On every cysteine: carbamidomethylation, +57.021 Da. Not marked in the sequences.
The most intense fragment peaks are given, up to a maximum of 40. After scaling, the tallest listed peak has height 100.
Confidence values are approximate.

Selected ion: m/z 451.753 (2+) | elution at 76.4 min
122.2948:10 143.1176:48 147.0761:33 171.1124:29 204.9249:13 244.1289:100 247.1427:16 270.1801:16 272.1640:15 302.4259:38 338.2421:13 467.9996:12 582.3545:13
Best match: AVVFLEPQ
Posterior probability: 0.98
Modified residues: none
Calculated monoisotopic mass: 901.4909 Da
Measured neutral mass: 901.491 Da
Order not shown by the fragments: A1-V2, F4-E6
Matched peaks:
y1: 147.0761
y2: 244.1289
b2: 171.1124
b3: 270.1801
a2: 143.1176
int. VF: 247.1427

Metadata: Sample species: Homo sapiens. Recorded for this sample: material: synovial fluid; clinical group: knee osteoarthritis. Digestion enzyme: trypsin. Run on Q Exactive HF-X, fragmented with HCD.